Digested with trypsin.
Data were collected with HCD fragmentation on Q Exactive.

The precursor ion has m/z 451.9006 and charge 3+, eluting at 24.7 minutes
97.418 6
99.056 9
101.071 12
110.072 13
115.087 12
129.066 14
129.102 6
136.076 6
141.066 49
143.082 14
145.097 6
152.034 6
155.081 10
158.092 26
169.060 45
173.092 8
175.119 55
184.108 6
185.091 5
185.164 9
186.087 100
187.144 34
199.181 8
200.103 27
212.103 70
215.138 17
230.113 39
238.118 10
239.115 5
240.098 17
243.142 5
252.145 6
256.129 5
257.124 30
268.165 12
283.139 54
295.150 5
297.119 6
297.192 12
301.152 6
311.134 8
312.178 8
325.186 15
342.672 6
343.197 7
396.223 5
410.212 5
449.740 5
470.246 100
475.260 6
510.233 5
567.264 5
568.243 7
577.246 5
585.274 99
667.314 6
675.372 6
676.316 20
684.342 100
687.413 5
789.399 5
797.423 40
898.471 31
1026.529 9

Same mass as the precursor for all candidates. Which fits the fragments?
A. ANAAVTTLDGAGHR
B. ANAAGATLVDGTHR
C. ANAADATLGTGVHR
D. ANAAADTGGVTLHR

B: ANAAGATLVDGTHR. b and y ions with a match: 5 for A, 12 for B, 5 for C and 5 for D.

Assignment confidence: confident
Assigned peaks:
- 175.119: y1
- 312.178: y2
- 470.246: y4
- 585.274: y5
- 684.342: y6
- 342.672: y6++
- 797.423: y7
- 898.471: y8
- 449.740: y8++
- 1026.529: y10
- 186.087: b2
- 257.124: b3
- 295.150: y2-NH3
- 567.264: y5-H2O
- 568.243: y5-NH3
- 667.314: y6-NH3
- 169.060: b2-NH3
- 239.115: b3-H2O
- 240.098: b3-NH3
- 311.134: b4-NH3
- 158.092: a2
- 101.071: internal AG-CO
- 115.087: internal AA-CO
- 129.066: internal AG
- 143.082: internal AA
- 145.097: internal AT-CO
- 155.081: internal AT-H2O
- 173.092: internal AT
- 187.144: internal TL-CO
- 200.103: internal AAG
- 212.103: internal GAT-H2O
- 215.138: internal TL
- 230.113: internal GAT
- 301.152: internal AGAT
- 343.197: internal GATL
- 110.072: immonium H